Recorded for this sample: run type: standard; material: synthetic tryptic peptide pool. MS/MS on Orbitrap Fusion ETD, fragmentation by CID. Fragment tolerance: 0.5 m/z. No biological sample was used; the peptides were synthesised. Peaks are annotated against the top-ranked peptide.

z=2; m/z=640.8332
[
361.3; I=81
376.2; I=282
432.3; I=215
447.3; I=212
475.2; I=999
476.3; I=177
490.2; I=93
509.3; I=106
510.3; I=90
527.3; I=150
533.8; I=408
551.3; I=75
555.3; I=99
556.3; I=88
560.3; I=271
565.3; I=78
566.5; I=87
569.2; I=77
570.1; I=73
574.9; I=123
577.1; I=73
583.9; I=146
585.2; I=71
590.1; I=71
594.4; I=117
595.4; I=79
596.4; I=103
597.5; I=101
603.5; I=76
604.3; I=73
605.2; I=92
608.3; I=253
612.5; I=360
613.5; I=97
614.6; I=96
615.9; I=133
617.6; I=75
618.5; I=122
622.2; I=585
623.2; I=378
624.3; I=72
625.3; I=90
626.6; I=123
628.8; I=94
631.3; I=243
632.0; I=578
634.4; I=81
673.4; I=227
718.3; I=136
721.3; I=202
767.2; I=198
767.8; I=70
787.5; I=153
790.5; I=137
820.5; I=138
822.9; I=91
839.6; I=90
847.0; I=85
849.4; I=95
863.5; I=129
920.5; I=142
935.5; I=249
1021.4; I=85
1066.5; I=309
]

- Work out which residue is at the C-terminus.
  K, lysine.

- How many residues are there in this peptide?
  The peptide has 11 residues.

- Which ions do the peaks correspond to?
  361.3  y(3)
432.3  y(4)
560.3  y(5)
673.4  y(6)
820.5  y(7)
935.5  y(8)
1066.5  y(9)
533.8  y(9)++
608.3  b(5)
721.3  b(6)
849.4  b(7)
920.5  b(8)
1021.4  b(9)
590.1  b(5)-H2O
632.0  precursor-H2O++

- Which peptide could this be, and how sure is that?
  DVMDFIQATIK, very high

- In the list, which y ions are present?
  y3, y4, y5, y6, y7, y8 and y9.

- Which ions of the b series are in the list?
  b5, b6, b7, b8 and b9.